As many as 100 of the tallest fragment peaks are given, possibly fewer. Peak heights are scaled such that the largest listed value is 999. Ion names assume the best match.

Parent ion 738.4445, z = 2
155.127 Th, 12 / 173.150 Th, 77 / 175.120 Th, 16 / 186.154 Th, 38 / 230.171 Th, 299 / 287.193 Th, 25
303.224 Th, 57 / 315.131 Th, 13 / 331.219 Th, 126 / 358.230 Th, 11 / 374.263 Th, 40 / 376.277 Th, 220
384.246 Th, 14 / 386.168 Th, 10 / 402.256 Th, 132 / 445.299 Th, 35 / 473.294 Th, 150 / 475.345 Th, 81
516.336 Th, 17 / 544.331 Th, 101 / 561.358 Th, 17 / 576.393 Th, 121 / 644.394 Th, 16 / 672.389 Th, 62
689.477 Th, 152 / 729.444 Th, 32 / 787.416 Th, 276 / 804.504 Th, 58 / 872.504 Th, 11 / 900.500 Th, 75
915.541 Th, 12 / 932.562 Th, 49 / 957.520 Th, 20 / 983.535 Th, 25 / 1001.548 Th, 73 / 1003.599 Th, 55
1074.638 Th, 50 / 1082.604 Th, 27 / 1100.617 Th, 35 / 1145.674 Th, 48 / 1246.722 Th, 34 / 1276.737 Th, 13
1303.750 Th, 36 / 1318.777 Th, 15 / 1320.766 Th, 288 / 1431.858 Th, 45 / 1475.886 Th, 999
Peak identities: 376.277 is y1+, 475.345 is y2+, 576.393 is y3+, 689.477 is y4+, 804.504 is y5+, 932.562 is y6+, 1003.599 is y7+, 1074.638 is y8+, 1145.674 is y9+, 331.219 is b1+, 402.256 is b2+, 473.294 is b3+, 544.331 is b4+, 672.389 is b5+, 787.416 is b6+, 900.500 is b7+, 1001.548 is b8+, 1100.617 is b9+, 915.541 is y6-NH3+, 384.246 is b2-H2O+, 983.535 is b8-H2O+, 1082.604 is b9-H2O+, 303.224 is a1+, 374.263 is a2+, 445.299 is a3+, 516.336 is a4+, 644.394 is a5+, 872.504 is a7+, 729.444 is prec-H2O++, 1475.886 is prec+, 315.131 is int AQD, 386.168 is int AAQD, 230.171 is tag ion
Match: [TMT6plex]-TAAAQDITVK[TMT6plex] (99%)
Mods: a TMT 6/10/11-plex tag on the N-terminus and a TMT 6/10/11-plex tag on K10 | Calculated mass: 1474.8761 Da | Explained intensity: 84% | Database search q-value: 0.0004 | Protein match: ATP-dependent Clp protease ATP-binding subunit (clpC2, Q0K1F3) | Species: Cupriavidus necator | Neutral mass: 1474.874 Da

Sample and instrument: Sample from Cupriavidus necator H16. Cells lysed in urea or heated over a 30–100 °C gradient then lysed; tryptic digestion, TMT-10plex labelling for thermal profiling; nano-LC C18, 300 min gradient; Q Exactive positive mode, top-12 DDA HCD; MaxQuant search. The sample: strain: H16; material: cells. Enzyme used for proteolysis: trypsin. MS instrument: Q Exactive. Fragments with a clear isotope pattern were recalculated as singly charged ions.